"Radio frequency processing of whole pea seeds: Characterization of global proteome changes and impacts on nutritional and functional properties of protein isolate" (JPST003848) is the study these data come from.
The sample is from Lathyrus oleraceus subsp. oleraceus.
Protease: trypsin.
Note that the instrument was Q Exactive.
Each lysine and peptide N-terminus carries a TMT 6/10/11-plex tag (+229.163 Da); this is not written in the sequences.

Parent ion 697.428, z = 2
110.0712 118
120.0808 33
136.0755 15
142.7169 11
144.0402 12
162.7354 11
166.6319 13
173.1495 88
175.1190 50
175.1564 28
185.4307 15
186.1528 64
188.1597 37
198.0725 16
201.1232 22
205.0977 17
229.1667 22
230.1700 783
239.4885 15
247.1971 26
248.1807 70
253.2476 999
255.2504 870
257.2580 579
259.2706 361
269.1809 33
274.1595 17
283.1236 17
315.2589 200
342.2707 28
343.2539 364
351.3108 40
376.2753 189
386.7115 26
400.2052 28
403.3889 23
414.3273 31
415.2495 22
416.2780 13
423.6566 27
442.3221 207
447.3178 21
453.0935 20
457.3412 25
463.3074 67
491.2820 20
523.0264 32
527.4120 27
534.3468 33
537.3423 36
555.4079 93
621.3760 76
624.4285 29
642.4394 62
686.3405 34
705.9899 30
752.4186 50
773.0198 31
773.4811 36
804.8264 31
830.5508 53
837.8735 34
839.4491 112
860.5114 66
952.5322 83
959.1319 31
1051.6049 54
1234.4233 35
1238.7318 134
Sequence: LVLSMSASK
P(correct): 99%
Other candidates: none found
PTMs: only the fixed ones; Formula: C56[13C]8H114N12[15N]2O17S; Share of listed intensity explained: 37%; Cleavages seen: 8 of 8; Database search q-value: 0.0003; Taxon: Pisum sativum; Stretches of unproven order: none
Fragment ions: whole tag = 230.1700 | a1+ = 315.2589 | b1+ = 343.2539 | y1+ = 376.2753 | a2+ = 414.3273 | b2+ = 442.3221 | y2+ = 463.3074 | a3+ = 527.4120 | y3+ = 534.3468 | b3+ = 555.4079 | y4+ = 621.3760 | b4-H2O+ = 624.4285 | b4+ = 642.4394 | y5+ = 752.4186 | b5+ = 773.4811 | y6+ = 839.4491 | b6+ = 860.5114 | y7+ = 952.5322 | y8+ = 1051.6049